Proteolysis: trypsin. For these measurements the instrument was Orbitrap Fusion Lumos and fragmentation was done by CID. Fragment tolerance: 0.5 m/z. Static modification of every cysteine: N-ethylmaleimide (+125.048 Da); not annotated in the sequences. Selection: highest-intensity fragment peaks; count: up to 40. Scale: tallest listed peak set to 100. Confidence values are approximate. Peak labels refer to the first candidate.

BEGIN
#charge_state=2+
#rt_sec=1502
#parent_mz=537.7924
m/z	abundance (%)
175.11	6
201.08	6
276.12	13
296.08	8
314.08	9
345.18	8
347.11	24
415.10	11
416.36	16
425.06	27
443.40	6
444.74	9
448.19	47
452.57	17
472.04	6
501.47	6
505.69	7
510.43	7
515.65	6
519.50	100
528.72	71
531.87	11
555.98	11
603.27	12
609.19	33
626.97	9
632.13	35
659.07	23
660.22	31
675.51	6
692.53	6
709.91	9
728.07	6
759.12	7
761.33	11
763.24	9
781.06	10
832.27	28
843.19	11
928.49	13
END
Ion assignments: 519.50 [y5] | 528.72 [precursor-H2O(2+)] | 448.19 [y4] | 632.13 [y6] | 609.19 [b6-H2O] | 832.27 [y8] | 425.06 [b4-H2O] | 347.11 [y3] | 928.49 [y9-NH3] | 276.12 [y2] | 555.98 [b5] | 415.10 [a4] | 761.33 [y7] | 314.08 [b3] | 296.08 [b3-H2O] | 728.07 [b7] | 175.11 [y1]
First choice: EIAELATATR (confidence 99%)
Modified residues: none | Explained intensity: 66% | Backbone bonds with an ion: 8 of 9 | Precursor neutral mass: 1073.570 Da | Order not fixed by the main ion series: E1-I2